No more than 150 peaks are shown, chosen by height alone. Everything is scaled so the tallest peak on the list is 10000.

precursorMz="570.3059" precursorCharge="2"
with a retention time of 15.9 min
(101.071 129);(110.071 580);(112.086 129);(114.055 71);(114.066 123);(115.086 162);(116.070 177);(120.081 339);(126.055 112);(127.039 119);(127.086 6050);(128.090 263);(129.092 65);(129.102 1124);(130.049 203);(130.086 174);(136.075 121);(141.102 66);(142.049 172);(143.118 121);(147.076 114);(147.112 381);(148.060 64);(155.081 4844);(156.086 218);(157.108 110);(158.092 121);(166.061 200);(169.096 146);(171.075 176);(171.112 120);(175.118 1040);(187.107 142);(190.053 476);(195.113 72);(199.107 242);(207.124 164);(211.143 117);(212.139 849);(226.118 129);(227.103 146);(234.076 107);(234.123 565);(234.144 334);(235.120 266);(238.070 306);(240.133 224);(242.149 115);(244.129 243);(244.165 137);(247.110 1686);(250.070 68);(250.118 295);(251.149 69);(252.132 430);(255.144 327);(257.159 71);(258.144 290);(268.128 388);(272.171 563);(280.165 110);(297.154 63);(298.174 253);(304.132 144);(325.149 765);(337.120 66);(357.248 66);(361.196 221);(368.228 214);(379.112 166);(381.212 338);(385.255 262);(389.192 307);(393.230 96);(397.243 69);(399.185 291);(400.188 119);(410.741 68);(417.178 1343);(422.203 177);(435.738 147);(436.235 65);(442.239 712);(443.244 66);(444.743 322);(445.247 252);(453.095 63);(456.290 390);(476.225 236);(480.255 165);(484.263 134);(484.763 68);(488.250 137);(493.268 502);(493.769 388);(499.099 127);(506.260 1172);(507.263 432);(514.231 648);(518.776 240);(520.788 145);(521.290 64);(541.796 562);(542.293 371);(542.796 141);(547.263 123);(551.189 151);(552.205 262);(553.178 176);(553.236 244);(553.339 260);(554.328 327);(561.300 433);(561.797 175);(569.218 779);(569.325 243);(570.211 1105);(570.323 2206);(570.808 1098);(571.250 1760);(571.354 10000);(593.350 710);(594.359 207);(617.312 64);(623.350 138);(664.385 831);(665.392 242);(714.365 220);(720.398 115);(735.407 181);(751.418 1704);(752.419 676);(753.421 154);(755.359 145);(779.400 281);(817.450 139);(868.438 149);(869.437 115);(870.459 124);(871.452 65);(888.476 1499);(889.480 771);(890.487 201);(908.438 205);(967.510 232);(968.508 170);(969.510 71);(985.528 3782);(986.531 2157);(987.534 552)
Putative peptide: GPPHSAHALPR
Certainty: high, 99%
Also possible: none
Error: -2.0 ppm; Bond coverage: 10 of 10; Protein match: G2 and S phase-expressed protein 1 (GTSE1, Q9NYZ3); Position in protein: 204-214; Observed mass: 1138.597 Da
Fragment matches: imm H = 110.071 | imm R-NH3 = 112.086 | a2 = 127.086 | a2 M+1 = 128.090 | a2 M+2 = 129.092 | b2 = 155.081 | b2 M+1 = 156.086 | y1-H2O = 157.108 | y1-NH3 = 158.092 | y1 = 175.118 | int PP = 195.113 | int PH-CO = 207.124 | int LP = 211.143 | b3-H2O = 234.123 | int PH = 235.120 | b3 = 252.132 | y2-NH3 = 255.144 | y2 = 272.171 | a4 = 361.196 | y3-NH3 = 368.228 | y3 = 385.255 | b4 = 389.192 | y8-H2O 2+ = 435.738 | y8-H2O 2+ M+1 = 436.235 | y8 2+ = 444.743 | y8 2+ M+1 = 445.247 | y4 = 456.290 | b5 = 476.225 | y9-H2O 2+ = 484.263 | y9-H2O 2+ M+1 = 484.763 | y9 2+ = 493.268 | y9 2+ M+1 = 493.769 | y10 2+ = 541.796 | y10 2+ M+1 = 542.293 | y10 2+ M+2 = 542.796 | b6 = 547.263 | prec-H2O 2+ = 561.300 | prec-H2O 2+ M+1 = 561.797 | y5 = 593.350 | y5 M+1 = 594.359 | y6 = 664.385 | y6 M+1 = 665.392 | y7 = 751.418 | y7 M+1 = 752.419 | y7 M+2 = 753.421 | b8 = 755.359 | b9 = 868.438 | b9 M+1 = 869.437 | y8-H2O = 870.459 | y8 = 888.476 | y8 M+1 = 889.480 | y8 M+2 = 890.487 | y9-H2O = 967.510 | y9-H2O M+1 = 968.508 | y9-H2O M+2 = 969.510 | y9 = 985.528 | y9 M+1 = 986.531 | y9 M+2 = 987.534

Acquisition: Sample source (organism): Homo sapiens. Experimental condition: run type: fraction series; strain: MHCC97H; material: cells; health: hepatocellular carcinoma; method: Q Exactive, data-dependent LC-MS/MS. The experiment used HCD for fragmentation.